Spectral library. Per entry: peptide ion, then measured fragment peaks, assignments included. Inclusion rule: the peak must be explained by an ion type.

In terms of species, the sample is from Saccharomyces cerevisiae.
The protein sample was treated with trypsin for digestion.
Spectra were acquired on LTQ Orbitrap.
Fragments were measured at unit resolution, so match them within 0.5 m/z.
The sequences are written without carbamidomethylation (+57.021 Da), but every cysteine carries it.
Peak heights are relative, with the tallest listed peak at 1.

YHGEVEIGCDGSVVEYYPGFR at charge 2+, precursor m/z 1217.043
mz = 476.33, rel_int = 0.49, annotation = y4; mz = 586.38, rel_int = 0.10, annotation = b5; mz = 639.43, rel_int = 0.36, annotation = y5; mz = 640.53, rel_int = 0.08, annotation = y5 isotope; mz = 715.34, rel_int = 0.18, annotation = b6;
mz = 800.44, rel_int = 0.06, annotation = a7; mz = 802.43, rel_int = 0.45, annotation = y6; mz = 803.62, rel_int = 0.10, annotation = y6 isotope; mz = 810.60, rel_int = 0.08, annotation = b7-H2O; mz = 828.50, rel_int = 0.41, annotation = b7;
mz = 829.52, rel_int = 0.07, annotation = b7 isotope; mz = 885.61, rel_int = 0.08, annotation = b8; mz = 931.49, rel_int = 0.50, annotation = y7; mz = 932.50, rel_int = 0.18, annotation = y7 isotope; mz = 1030.50, rel_int = 0.35, annotation = y8;
mz = 1031.60, rel_int = 0.10, annotation = y8 isotope; mz = 1045.61, rel_int = 0.10, annotation = b9; mz = 1046.60, rel_int = 0.05, annotation = b9 isotope; mz = 1067.18, rel_int = 0.07, annotation = y19^2+; mz = 1129.64, rel_int = 0.11, annotation = y9;
mz = 1130.78, rel_int = 0.08, annotation = y9 isotope; mz = 1135.60, rel_int = 0.09, annotation = y20^2+; mz = 1142.54, rel_int = 0.07, annotation = b10-H2O; mz = 1160.43, rel_int = 0.67, annotation = b10; mz = 1161.49, rel_int = 0.14, annotation = b10 isotope;
mz = 1273.70, rel_int = 1.00, annotation = y11; mz = 1274.76, rel_int = 0.31, annotation = y11 isotope; mz = 1304.53, rel_int = 0.06, annotation = b12; mz = 1385.66, rel_int = 0.11, annotation = b13-H2O; mz = 1388.73, rel_int = 0.28, annotation = y12;
mz = 1389.68, rel_int = 0.06, annotation = y12 isotope; mz = 1403.64, rel_int = 0.21, annotation = b13; mz = 1404.82, rel_int = 0.06, annotation = b13 isotope; mz = 1502.67, rel_int = 0.44, annotation = b14; mz = 1503.74, rel_int = 0.09, annotation = b14 isotope;
mz = 1548.79, rel_int = 0.12, annotation = y13; mz = 1605.73, rel_int = 0.90, annotation = y14; mz = 1606.79, rel_int = 0.35, annotation = y14 isotope; mz = 1631.72, rel_int = 0.34, annotation = b15; mz = 1632.81, rel_int = 0.05, annotation = b15 isotope;
mz = 1718.81, rel_int = 0.31, annotation = y15; mz = 1719.80, rel_int = 0.13, annotation = y15 isotope; mz = 1794.86, rel_int = 0.35, annotation = b16; mz = 1795.80, rel_int = 0.14, annotation = b16 isotope; mz = 1829.84, rel_int = 0.11, annotation = y16-H2O;
mz = 1847.95, rel_int = 0.23, annotation = y16; mz = 1848.89, rel_int = 0.11, annotation = y16 isotope; mz = 1939.75, rel_int = 0.07, annotation = b17-H2O; mz = 1940.68, rel_int = 0.07, annotation = b17-H2O isotope; mz = 1946.77, rel_int = 0.13, annotation = y17;
mz = 1957.91, rel_int = 0.53, annotation = b17; mz = 1958.79, rel_int = 0.33, annotation = b17 isotope
Match confidence: 99%

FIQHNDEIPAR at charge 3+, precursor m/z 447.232
mz = 172.16, rel_int = 0.12, annotation = y3^2+; mz = 233.22, rel_int = 0.11, annotation = a2; mz = 246.22, rel_int = 0.04, annotation = y2; mz = 261.07, rel_int = 0.07, annotation = b2; mz = 343.22, rel_int = 1.00, annotation = y3;
mz = 378.32, rel_int = 0.06, annotation = b6^2+; mz = 433.97, rel_int = 0.15, annotation = b7-H2O^2+; mz = 456.36, rel_int = 0.11, annotation = y4; mz = 476.55, rel_int = 0.12, annotation = y8^2+; mz = 490.66, rel_int = 0.20, annotation = b8-H2O^2+ or b8-NH3^2+;
mz = 499.37, rel_int = 0.43, annotation = b8^2+; mz = 531.27, rel_int = 0.22, annotation = y9-H2O^2+; mz = 540.42, rel_int = 0.43, annotation = y9^2+; mz = 585.35, rel_int = 0.03, annotation = y5; mz = 884.42, rel_int = 0.33, annotation = b7;
mz = 885.54, rel_int = 0.05, annotation = b7 isotope; mz = 997.58, rel_int = 0.06, annotation = b8
Match confidence: 99%